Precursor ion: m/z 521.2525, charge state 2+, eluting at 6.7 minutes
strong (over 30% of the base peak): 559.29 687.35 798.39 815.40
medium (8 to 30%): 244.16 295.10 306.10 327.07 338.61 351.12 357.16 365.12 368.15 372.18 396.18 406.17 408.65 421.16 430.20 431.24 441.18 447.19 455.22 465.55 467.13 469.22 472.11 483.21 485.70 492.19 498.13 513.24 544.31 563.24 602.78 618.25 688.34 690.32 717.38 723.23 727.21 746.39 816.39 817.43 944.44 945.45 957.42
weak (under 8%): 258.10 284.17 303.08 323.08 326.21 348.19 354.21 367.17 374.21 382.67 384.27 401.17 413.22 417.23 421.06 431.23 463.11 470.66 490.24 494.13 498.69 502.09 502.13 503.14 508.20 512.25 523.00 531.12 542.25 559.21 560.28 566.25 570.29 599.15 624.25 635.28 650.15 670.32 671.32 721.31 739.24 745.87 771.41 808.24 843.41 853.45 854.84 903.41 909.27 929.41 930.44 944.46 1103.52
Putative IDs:
#1 PEQQQQQR (0.99)
Modified residues: none | Formula: C41H68N16O16 | Calculated mass: 1040.4999 Da | Bonds covered: 5 of 7 | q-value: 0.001 | Observed mass: 1040.490 Da | Cleavage: one end was not made by the enzyme | Stretches of unproven order: Q6-R8
Marked peaks: y6 at 815.40, y6-17 at 798.39, y5 at 687.35, y4 at 559.29, internal QQQQ at 513.24, y3 at 431.24, b4 at 483.21, a4 at 455.22, y4-17 at 542.25, y7 at 944.46, y3-18 at 413.22, b6-18 at 721.31, y5-17 at 670.32, precursor-18^2 at 512.25

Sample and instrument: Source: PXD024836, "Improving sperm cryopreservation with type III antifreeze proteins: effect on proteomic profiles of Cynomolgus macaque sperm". Conditions of this sample: organism: Macaca fascicularis; material: sperm. Proteolytic enzyme: trypsin. What were the spectra measured on? timsTOF Pro.